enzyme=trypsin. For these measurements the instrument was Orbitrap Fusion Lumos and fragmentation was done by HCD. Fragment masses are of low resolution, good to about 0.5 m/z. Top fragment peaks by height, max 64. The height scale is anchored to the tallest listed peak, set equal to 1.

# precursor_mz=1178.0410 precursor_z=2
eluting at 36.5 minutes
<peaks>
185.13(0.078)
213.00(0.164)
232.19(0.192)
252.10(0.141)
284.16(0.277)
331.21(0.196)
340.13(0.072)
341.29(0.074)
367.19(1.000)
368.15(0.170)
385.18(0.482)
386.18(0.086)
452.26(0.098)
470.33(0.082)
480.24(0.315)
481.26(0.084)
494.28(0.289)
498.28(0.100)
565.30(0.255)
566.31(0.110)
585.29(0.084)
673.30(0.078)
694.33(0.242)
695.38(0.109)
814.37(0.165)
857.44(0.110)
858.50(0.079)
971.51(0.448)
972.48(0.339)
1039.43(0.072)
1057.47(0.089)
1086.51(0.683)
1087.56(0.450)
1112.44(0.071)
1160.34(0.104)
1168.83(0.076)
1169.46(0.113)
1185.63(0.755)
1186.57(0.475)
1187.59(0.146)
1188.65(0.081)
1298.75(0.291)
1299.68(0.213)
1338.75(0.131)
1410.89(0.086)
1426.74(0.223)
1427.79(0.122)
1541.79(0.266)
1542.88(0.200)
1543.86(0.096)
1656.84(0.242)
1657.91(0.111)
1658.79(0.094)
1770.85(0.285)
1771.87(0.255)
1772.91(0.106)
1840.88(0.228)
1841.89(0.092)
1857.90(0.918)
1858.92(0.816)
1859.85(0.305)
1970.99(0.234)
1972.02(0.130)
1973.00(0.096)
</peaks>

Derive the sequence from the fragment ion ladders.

Neutral mass 2354.067 Da (precursor m/z 1178.0410, 2+).

y ladder from the C-terminus, baseline water + proton = 19.018:
y2 232.19: +213.17 = a gap that fits G + R, or N + V (order open)
y3 331.21: +99.02 = V
y4 494.28: +163.07 = Y
y5 565.30: +71.02 = A
y6 694.33: +129.03 = E
y7 857.44: +163.11 = Y
y8 971.51: +114.07 = N
y9 1086.51: +115.00 = D
y10 1185.63: +99.12 = V
y11 1298.75: +113.12 = L/I
y12 1426.74: +127.99 = K/Q
y13 1541.79: +115.05 = D
y14 1656.84: +115.05 = D
y15 1770.85: +114.01 = N
y16 1857.90: +87.05 = S
y17 1970.99: +113.09 = L/I
From: last y ion; to: whole peptide (MH+); difference: 384.08 = an open gap

Beginning at a proton (1.007), read the b ions from the N-terminus:
b2 213.00: +211.99 = a gap that fits D + P, or L/I + V (order open)
b3 284.16: +71.16 = A
b4 385.18: +101.02 = T
b5 498.28: +113.10 = L/I
b6 585.29: +87.01 = S
b8 814.37: +229.08 = a gap that fits D + N, or K/Q + T (order open)
b10 1057.47: +243.10 = a gap that fits D + K/Q, or E + N, or G + W, or R + S (order open)

Putting the steps together: [211.99 Da]ATLSNDD(K/Q)LVDNYEAYV[213.17 Da]. This is not a full sequence. L = Leu or Ile.

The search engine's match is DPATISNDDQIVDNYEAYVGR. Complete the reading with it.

211.99: DP, 212.080 by calculation
213.17: GR, 213.123 by calculation
Calculated mass 2354.066 Da; observed 2354.067 Da.

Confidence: 0.99
Peak identities: 367.19 b4-H2O, 1857.90 y16, 1858.92 y16 13C, 1185.63 y10, 1086.51 y9, 385.18 b4, 1186.57 y10 13C, 1087.56 y9 13C, 971.51 y8, 972.48 y8 13C, 480.24 b5-H2O, 1298.75 y11, 494.28 y4, 1770.85 y15, 284.16 b3, 1541.79 y13, 1771.87 y15 13C, 565.30 y5, 694.33 y6, 1656.84 y14, 1970.99 y17, 1840.88 y16-NH3, 1426.74 y12, 1299.68 y11 13C, 1542.88 y13 13C, 331.21 y3, 232.19 y2, 368.15 b4-H2O 13C, 814.37 b8, 213.00 b2, 1972.02 y17 13C, 1427.79 y12 13C, 1657.91 y14 13C, 566.31 y5 13C, 857.44 y7, 695.38 y6 13C, 498.28 b5, 1841.89 y16-NH3 13C, 1057.47 b10, 386.18 b4 13C, 481.26 b5-H2O 13C, 585.29 b6, 470.33 a5, 185.13 a2, 1039.43 b10-H2O